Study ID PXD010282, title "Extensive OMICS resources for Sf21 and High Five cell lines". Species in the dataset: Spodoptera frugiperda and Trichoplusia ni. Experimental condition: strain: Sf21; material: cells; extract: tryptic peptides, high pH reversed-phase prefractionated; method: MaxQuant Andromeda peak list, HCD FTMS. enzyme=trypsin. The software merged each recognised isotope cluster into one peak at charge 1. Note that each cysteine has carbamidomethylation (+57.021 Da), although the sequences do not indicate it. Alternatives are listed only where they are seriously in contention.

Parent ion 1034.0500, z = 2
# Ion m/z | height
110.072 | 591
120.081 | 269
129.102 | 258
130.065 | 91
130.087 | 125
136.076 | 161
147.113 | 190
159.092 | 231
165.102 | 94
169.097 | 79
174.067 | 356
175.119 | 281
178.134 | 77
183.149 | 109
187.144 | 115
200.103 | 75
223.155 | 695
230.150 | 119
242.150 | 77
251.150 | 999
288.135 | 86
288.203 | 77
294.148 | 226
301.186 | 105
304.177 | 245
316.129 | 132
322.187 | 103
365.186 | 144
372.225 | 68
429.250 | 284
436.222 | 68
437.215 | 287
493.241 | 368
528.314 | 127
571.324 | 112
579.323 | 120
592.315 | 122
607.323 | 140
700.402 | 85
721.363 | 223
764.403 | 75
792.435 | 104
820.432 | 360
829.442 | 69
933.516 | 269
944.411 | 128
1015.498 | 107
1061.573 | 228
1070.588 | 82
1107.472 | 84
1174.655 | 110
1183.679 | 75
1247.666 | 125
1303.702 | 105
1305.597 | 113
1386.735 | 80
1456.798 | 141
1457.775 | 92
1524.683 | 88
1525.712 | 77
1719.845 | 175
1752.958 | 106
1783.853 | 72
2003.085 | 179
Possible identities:
1. HLADGLNVIQLETAVGAAM(ox)K [almost certain, 99%]
Formula: C89H151N25O29S | Intensity explained: 66% | Backbone bonds with an ion: 16 of 19 | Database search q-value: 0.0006 | Neutral mass: 2066.085 Da
Annotation:
147.11 y1
294.15 y2
365.19 y3
436.22 y4
493.24 y5
592.32 y6
764.40 y8
1247.67 y12
251.15 b2
322.19 b3
437.22 b4
607.32 b6
721.36 b7
820.43 b8
933.52 b9
1061.57 b10
1174.66 b11
1303.70 b12
129.10 y1-H2O
130.09 y1-NH3
230.15 y2-CH4SO
301.19 y3-CH4SO
372.23 y4-CH4SO
528.31 y6-CH4SO
700.40 y8-CH4SO
829.44 y9-CH4SO
1070.59 y11-CH4SO
1752.96 y18-CH4SO
304.18 b3-H2O
579.32 b11-NH3^2+
1386.74 b13-H2O
1457.78 b14-H2O
223.16 a2
792.44 a8
200.10 int GAA
242.15 int IQ
110.07 imm H